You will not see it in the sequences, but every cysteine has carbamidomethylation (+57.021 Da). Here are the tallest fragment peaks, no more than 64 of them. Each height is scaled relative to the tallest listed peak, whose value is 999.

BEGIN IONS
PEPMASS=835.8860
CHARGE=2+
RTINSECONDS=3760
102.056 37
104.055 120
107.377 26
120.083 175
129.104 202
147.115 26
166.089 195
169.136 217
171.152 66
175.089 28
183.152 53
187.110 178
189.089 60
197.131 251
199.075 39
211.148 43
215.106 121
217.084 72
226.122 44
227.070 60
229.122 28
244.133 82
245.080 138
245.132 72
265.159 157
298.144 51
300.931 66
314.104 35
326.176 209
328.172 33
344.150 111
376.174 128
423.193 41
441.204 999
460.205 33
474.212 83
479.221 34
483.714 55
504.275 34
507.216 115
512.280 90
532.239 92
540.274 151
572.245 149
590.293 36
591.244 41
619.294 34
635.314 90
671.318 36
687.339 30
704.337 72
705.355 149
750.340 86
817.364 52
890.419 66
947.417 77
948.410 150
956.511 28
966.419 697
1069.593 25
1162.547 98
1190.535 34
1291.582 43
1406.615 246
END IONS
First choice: DTDKPFMMPVEDVF
Posterior probability: 99%
PTMs: none; Theoretical neutral mass: 1669.7368 Da; Backbone bonds with an ion: 9 of 13; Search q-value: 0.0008; Species: Brochothrix thermosphacta; Termini: one end was not made by the enzyme; Residues the ladder does not order: D1-T2, D3-K4, P5-F6
Peak identities: imm(E) 102.056, imm(M) 104.055, imm(F) 120.083, y1 166.089, a2 189.089, b2-18 199.075, b2 217.084, y2 265.159, b3-18 314.104, PVE internal 326.176, MPV internal 328.172, VED internal 344.150, PFM internal 376.174, PVED internal 441.204, b4 460.205, b8^2 483.714, PFMM internal 507.216, b9^2 532.239, PVEDV internal 540.274, y5-18 590.293, y6-18 687.339, b6 704.337, y6 705.355, b7-18 817.364, b8-18 948.410, b8 966.419, b10 1162.547, b11 1291.582, b12 1406.615

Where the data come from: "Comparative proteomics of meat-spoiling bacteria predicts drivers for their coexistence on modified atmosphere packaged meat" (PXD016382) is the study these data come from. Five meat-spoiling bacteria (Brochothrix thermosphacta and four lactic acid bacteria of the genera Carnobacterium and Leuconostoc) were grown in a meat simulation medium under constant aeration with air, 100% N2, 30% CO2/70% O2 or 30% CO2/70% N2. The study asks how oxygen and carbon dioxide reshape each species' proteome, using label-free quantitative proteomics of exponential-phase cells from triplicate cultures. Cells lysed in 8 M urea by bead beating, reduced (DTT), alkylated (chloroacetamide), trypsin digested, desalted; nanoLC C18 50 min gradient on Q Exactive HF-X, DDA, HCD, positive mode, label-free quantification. Conditions of this sample: material: bacterial cells; medium: meat simulation medium; time: exponential growth phase. The protease here was trypsin. These are HCD spectra acquired on Q Exactive HF-X.